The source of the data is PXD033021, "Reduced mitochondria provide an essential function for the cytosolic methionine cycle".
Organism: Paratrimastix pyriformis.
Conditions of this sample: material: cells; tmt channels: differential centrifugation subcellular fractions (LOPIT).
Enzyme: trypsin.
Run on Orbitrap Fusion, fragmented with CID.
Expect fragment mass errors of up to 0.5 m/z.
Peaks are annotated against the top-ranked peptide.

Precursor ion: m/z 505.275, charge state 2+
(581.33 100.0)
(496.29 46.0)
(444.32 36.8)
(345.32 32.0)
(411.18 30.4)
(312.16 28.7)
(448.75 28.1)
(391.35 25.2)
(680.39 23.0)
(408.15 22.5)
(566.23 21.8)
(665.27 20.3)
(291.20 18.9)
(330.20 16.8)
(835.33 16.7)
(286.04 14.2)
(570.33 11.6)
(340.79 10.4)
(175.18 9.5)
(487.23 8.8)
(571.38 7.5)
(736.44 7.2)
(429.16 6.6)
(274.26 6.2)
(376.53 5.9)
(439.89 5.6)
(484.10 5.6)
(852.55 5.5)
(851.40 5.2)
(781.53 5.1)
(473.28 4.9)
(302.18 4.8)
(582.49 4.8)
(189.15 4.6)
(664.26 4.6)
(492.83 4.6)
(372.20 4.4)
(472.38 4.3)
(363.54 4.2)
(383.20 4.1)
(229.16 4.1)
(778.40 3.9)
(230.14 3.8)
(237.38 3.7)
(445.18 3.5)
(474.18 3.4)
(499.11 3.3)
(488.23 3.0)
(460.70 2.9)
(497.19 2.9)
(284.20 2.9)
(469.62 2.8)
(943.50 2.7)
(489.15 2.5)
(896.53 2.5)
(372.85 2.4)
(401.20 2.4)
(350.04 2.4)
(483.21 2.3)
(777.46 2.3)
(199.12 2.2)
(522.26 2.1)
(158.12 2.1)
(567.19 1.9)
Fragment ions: 158.12 (y1-NH3), 175.18 (y1), 229.16 (b2), 274.26 (y2), 291.20 (y5(2+)), 302.18 (a3), 312.16 (b3-H2O), 330.20 (b3), 340.79 (y6(2+)), 345.32 (y3), 391.35 (y7(2+)), 411.18 (b4-H2O), 429.16 (b4), 444.32 (y4), 445.18 (y4+i), 448.75 (y8(2+)), 496.29 (precursor-H2O(2+)), 566.23 (b5), 567.19 (b5+i), 581.33 (y5), 582.49 (y5+i), 665.27 (b6), 680.39 (y6), 736.44 (b7), 781.53 (y7), 835.33 (b8), 896.53 (y8)
Sequence: [+42.0106]-ADTVHVAVR
Certainty: almost certain
Lower-ranked matches: none
Modified residues: acetylation on the N-terminus
Molecular formula: C43H72N14O14
Backbone bonds with an ion: 8 of 8
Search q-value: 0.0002
Protein: Kinesin-related protein 1 (PAPYR_4179, A0ABQ8UPZ6)
Observed mass: 1008.535 Da
Residues the ladder does not order: none